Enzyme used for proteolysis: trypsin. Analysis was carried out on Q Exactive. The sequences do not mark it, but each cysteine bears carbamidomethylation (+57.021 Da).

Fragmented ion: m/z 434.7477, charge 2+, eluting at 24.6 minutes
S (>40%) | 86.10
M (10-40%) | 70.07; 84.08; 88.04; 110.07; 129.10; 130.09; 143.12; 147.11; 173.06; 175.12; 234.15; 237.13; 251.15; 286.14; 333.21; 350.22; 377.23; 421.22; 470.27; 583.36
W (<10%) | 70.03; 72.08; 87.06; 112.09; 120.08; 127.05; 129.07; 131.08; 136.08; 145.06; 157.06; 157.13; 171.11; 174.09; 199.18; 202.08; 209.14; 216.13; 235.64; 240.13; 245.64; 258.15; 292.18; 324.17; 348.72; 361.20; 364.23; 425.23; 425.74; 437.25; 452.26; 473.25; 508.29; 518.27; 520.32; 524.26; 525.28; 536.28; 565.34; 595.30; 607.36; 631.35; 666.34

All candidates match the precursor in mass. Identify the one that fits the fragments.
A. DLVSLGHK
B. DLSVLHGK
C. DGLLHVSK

Answer C: DGLLHVSK. The b and y ion matches total 2 for A, 2 for B and 12 for C.

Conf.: firm
Peak annotations: 147.11 y1; 234.15 y2; 333.21 y3; 470.27 y4; 235.64 y4^2; 583.36 y5; 292.18 y5^2; 348.72 y6^2; 377.23 y7^2; 173.06 b2; 286.14 b3; 536.28 b5; 129.10 y1-18; 130.09 y1-17; 216.13 y2-18; 452.26 y4-18; 565.34 y5-18; 518.27 b5-18; 88.04 a1; 145.06 a2; 258.15 a3; 508.29 a5; 425.74 precursor-18^2; 143.12 internal GL-28; 171.11 internal GL; 209.14 internal HV-28; 237.13 internal HV; 251.15 internal LH; 324.17 internal HVS; 350.22 internal LHV; 364.23 internal LLH; 437.25 internal LHVS; 72.08 immonium V; 84.08 immonium K-17; 86.10 immonium L/I; 110.07 immonium H